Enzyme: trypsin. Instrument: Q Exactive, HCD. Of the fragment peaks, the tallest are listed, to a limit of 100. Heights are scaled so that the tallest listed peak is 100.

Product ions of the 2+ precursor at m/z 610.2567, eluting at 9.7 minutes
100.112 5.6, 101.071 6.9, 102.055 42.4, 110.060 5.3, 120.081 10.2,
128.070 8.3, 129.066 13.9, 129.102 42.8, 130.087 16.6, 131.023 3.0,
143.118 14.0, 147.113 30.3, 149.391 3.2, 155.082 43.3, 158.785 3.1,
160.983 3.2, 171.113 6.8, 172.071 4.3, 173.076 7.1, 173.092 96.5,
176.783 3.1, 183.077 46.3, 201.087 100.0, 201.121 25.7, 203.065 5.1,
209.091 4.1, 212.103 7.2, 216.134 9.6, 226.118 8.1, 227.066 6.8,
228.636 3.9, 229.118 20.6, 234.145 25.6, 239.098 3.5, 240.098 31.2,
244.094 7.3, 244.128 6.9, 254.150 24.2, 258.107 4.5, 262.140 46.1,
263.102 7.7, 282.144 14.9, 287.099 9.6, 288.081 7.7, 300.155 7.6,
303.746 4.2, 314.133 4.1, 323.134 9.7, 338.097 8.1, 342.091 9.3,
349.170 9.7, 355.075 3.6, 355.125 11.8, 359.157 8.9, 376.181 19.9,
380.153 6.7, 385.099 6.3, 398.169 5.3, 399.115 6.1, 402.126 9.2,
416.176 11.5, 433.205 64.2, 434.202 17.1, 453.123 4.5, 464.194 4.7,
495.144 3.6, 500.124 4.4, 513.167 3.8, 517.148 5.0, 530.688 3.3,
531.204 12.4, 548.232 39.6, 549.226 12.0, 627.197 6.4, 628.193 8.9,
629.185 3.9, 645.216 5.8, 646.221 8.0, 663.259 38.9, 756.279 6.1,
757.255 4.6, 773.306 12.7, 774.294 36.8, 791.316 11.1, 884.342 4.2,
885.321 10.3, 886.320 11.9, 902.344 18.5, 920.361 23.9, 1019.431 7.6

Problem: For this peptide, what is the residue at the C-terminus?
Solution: Lysine [K].

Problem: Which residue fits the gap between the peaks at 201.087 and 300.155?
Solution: Difference 99.068, in line with valine (V) (residue mass 99.068).

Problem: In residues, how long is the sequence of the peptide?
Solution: 11 residues long.

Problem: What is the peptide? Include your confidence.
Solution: EAVEQDN[+0.9840]GNDK - 0.99

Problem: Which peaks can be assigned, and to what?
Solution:
101.071,Imm-Q
102.055,a1
129.102,y1-H2O
130.087,y1-NH3
143.118,int(AV-CO)
147.113,y1
171.113,int(AV)
172.071,int(GN)
173.092,a2
183.077,b2-H2O
201.087,b2
229.118,int(VE)
240.098,int(EQ-H2O)
244.094,int(QD)
244.128,y2-H2O
258.107,int(EQ)
262.140,y2
282.144,b3-H2O
287.099,int(N[+0.9840]GN)
288.081,int(DN[+0.9840]G)
300.155,b3
359.157,y3-NH3
376.181,y3
402.126,int(DN[+0.9840]GN)
416.176,y4-NH3
433.205,y4
531.204,y5-NH3
548.232,y5
663.259,y6
773.306,y7-H2O
774.294,y7-NH3
791.316,y7
902.344,y8-H2O
920.361,y8
1019.431,y9

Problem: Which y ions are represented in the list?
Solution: y1, y2, y3, y4, y5, y6, y7, y8 and y9.

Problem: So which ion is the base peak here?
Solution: Peak m/z 201.087 -> b2: the first 2 residues (EA), charge 1+.

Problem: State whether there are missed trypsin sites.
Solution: There are none.